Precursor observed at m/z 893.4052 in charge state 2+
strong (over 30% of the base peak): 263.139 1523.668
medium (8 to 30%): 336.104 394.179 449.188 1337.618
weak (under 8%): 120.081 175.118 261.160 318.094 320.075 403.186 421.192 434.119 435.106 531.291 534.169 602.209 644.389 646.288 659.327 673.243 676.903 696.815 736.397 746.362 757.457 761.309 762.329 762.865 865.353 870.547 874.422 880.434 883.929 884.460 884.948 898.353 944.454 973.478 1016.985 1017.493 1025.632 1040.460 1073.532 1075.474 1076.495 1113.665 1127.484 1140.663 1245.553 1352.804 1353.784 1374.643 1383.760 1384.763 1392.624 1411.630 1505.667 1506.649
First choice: C(+45.99)SVLPLSQNQEFMPF
Estimated confidence: 0.99
Alternative assignments: none close
Modifications: methylthio (MMTS) blocking on C1
Theoretical neutral mass: 1784.7936 Da
Intensity explained: 74%
Bond coverage: 8 of 14
Protein's organism: Homo sapiens
Order not fixed by the main ion series: C1-V3, P5-L6, N9-E11, P14-F15
Labelled peaks:
120.081,immonium F
263.139,y(2)
318.094,b(3)-18
336.104,b(3)
394.179,y(3)
421.192,a(4)
449.188,b(4)
659.327,b(6)
746.362,b(7)
874.422,b(8)
1040.460,y(8)
1127.484,y(9)
1245.553,b(11)
1337.618,y(11)
1392.624,b(12)
1505.667,b(13)-18
1506.649,b(13)-17
1523.668,b(13)

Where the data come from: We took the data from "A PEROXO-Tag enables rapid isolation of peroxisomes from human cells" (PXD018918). The sample was sourced from Homo sapiens. The study introduces a peroxisome-targeted 3XHA epitope tag (PEROXO-Tag) and an anti-HA immunoprecipitation workflow for rapid isolation of peroxisomes from HEK293T cells, characterised by proteomics. Conditions of this sample: strain: HEK293T; material: whole-cell lysate; extract: none (whole-cell digest); pool: Control-PEROXO and HA-PEROXO cells combined, high pH fractionated. Digested with trypsin. Recorded on Q Exactive HF-X.